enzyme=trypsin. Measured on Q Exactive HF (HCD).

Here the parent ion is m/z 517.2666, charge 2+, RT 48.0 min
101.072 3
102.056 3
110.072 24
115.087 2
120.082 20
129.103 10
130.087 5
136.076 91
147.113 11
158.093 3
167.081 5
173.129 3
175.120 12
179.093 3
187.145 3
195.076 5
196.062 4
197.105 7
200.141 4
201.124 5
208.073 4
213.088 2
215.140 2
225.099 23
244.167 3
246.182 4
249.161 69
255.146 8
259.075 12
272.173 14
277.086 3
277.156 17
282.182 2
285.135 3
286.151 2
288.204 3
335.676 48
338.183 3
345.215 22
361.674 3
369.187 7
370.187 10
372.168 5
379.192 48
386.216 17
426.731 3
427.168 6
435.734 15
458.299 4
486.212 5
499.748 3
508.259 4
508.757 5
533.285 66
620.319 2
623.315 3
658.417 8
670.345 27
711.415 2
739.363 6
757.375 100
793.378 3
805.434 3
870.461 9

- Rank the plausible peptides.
  - YLSHFNPR	99%

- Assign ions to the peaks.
  175.120 [y1]; 272.173 [y2]; 386.216 [y3]; 533.285 [y4]; 670.345 [y5]; 335.676 [y5^2]; 757.375 [y6]; 379.192 [y6^2]; 870.461 [y7]; 435.734 [y7^2]; 277.156 [b2]; 158.093 [y1-NH3]; 255.146 [y2-NH3]; 369.187 [y3-NH3]; 739.363 [y6-H2O]; 370.187 [y6-H2O^2]; 426.731 [y7-H2O^2]; 249.161 [a2]; 508.259 [p-H2O^2]; 508.757 [p-NH3^2]; 173.129 [int(LS-CO)]; 197.105 [int(SH-CO)]; 201.124 [int(LS)]; 225.099 [int(SH)]; 285.135 [int(HF)]; 338.183 [int(LSH)]; 372.168 [int(SHF)]; 486.212 [int(SHFN)]; 110.072 [imm. H]; 120.082 [imm. F]; 136.076 [imm. Y]